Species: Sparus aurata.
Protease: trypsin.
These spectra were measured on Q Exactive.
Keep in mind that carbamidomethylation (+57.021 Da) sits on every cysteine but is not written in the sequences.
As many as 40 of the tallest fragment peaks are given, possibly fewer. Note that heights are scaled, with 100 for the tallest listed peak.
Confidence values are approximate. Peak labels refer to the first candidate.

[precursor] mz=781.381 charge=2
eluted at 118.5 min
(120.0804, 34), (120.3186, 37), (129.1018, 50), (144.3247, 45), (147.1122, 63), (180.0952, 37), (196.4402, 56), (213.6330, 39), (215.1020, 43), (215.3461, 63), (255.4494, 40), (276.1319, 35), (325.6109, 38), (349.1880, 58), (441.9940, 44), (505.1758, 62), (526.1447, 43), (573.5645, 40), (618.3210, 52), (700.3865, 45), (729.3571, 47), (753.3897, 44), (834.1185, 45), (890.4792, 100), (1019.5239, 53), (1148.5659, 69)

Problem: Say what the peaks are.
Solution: y1 at 147.11, y3 at 349.19, y7 at 890.48, y8 at 1019.52, y9 at 1148.57, b2 at 215.10, y1-H2O at 129.10

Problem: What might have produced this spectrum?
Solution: VDAQEEWELLAMK
Estimated probability: 99%
Alternative assignments: none

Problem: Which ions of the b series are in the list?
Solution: b2.